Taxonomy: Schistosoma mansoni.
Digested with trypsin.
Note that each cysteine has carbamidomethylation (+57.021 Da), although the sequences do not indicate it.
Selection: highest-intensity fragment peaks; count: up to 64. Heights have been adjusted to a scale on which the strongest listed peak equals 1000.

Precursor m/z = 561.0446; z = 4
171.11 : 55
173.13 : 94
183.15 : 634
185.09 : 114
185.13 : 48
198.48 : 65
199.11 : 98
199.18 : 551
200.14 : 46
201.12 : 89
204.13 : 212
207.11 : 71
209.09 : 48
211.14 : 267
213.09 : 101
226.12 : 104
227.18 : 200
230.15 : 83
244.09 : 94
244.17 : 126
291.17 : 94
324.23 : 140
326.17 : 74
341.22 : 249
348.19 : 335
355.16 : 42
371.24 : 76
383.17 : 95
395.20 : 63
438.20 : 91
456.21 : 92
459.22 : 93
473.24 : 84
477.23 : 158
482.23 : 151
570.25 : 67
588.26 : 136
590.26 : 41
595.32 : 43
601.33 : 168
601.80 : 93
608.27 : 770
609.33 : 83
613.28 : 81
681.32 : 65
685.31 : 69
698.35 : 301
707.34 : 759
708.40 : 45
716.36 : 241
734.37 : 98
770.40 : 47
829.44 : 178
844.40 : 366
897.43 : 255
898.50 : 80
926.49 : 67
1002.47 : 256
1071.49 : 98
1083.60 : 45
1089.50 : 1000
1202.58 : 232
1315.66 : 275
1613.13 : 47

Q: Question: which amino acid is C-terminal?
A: Lysine [K].

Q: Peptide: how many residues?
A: It contains 21 residues.

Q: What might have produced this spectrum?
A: KNETKDPILLSGTHVMEGSGK
Conf.: near certain

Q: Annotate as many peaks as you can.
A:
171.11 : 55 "unknown"
173.13 : 94 "internal-LS-CO"
183.15 : 634 "internal-PI-CO"
185.09 : 114 "internal-DP-CO"
185.13 : 48 "unknown"
198.48 : 65 "unknown"
199.11 : 98 "unknown"
199.18 : 551 "internal-IL-CO"
200.14 : 46 "unknown"
201.12 : 89 "internal-LS"
204.13 : 212 "y2"
207.11 : 71 "unknown"
209.09 : 48 "unknown"
211.14 : 267 "internal-PI"
213.09 : 101 "internal-DP"
226.12 : 104 "b2-NH3"
227.18 : 200 "internal-IL"
230.15 : 83 "internal-TK"
244.09 : 94 "internal-NE"
244.17 : 126 "unknown"
291.17 : 94 "y3"
324.23 : 140 "internal-PIL"
326.17 : 74 "internal-DPI"
341.22 : 249 "unknown"
348.19 : 335 "y4"
355.16 : 42 "b3-NH3"
371.24 : 76 "unknown"
383.17 : 95 "internal-SGTH"
395.20 : 63 "internal-GTHV"
438.20 : 91 "unknown"
456.21 : 92 "b4-NH3"
459.22 : 93 "y5-H2O"
473.24 : 84 "b4"
477.23 : 158 "y5"
482.23 : 151 "unknown"
570.25 : 67 "unknown"
588.26 : 136 "unknown"
590.26 : 41 "y6-H2O"
595.32 : 43 "unknown"
601.33 : 168 "b5"
601.80 : 93 "y12++"
608.27 : 770 "y6"
609.33 : 83 "unknown"
613.28 : 81 "unknown"
681.32 : 65 "unknown"
685.31 : 69 "unknown"
698.35 : 301 "b6-H2O"
707.34 : 759 "y7"
708.40 : 45 "unknown"
716.36 : 241 "b6"
734.37 : 98 "unknown"
770.40 : 47 "unknown"
829.44 : 178 "unknown"
844.40 : 366 "y8"
897.43 : 255 "unknown"
898.50 : 80 "a8"
926.49 : 67 "b8"
1002.47 : 256 "y10"
1071.49 : 98 "y11-H2O"
1083.60 : 45 "unknown"
1089.50 : 1000 "y11"
1202.58 : 232 "y12"
1315.66 : 275 "y13"
1613.13 : 47 "unknown"